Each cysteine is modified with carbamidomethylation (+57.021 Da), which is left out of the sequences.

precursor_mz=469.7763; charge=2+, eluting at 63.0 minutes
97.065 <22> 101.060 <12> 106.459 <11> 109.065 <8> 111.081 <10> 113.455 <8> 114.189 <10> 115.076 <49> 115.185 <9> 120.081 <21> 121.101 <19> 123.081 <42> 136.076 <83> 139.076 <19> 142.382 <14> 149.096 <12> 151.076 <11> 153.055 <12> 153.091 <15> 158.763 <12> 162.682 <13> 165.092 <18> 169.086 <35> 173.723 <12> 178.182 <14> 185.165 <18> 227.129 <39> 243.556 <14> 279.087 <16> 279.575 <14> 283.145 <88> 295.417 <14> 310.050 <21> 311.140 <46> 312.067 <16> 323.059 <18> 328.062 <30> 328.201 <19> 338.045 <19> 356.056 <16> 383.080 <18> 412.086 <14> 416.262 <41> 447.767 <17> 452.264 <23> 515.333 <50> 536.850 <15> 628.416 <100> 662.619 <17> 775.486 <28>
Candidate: YFLVAIGR - confident, 98%
PTMs: none | Error: -0.5 ppm | Share of listed intensity explained: 40% | Bonds covered: 4 of 7 | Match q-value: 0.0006 | Protein: Periodic tryptophan protein 2, putative (PBANKA_1227900, A0A509AUN7) | Protein's organism: Plasmodium berghei | Order not fixed by the main ion series: A5-R8
What each peak is: 628.416 (y6) | 283.145 (a2) | 136.076 (imm. Y) | 515.333 (y5) | 311.140 (b2) | 416.262 (y4) | 775.486 (y7) | 120.081 (imm. F) | 328.201 (y3-NH3)

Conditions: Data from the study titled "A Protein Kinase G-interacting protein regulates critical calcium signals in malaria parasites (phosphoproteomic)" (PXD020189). Organism of origin: Plasmodium berghei ANKA. Digestion was done with trypsin. Mass spectrometer: Orbitrap Fusion Lumos.